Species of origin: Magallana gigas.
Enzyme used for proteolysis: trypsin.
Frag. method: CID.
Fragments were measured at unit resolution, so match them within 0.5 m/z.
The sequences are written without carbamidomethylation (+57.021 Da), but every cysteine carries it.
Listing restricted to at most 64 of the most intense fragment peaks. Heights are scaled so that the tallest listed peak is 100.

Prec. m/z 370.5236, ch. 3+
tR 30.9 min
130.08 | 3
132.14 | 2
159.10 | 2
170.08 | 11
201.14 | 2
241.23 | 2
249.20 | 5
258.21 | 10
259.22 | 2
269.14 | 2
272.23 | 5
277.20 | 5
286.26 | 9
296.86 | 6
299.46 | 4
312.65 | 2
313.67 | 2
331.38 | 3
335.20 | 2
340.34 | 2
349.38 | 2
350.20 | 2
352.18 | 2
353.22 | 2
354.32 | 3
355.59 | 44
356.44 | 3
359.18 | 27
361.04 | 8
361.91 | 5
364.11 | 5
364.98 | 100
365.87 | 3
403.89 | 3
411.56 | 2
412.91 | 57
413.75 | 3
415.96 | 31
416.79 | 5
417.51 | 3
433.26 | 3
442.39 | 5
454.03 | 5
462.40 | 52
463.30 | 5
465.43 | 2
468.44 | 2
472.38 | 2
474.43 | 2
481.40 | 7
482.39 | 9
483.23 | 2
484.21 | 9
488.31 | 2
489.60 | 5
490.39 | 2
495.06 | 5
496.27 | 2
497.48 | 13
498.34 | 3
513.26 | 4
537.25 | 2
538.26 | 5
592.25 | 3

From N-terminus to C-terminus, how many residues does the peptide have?
A total of 8 residues.

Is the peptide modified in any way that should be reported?
No, nothing to report.

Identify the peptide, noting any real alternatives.
WVYTCKPR - good, 85%

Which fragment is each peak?
412.91 (y6²⁺) | 462.40 (y7²⁺) | 286.26 (b2) | 355.59 (b5²⁺) | 258.21 (a2)

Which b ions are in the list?
b2 and b5.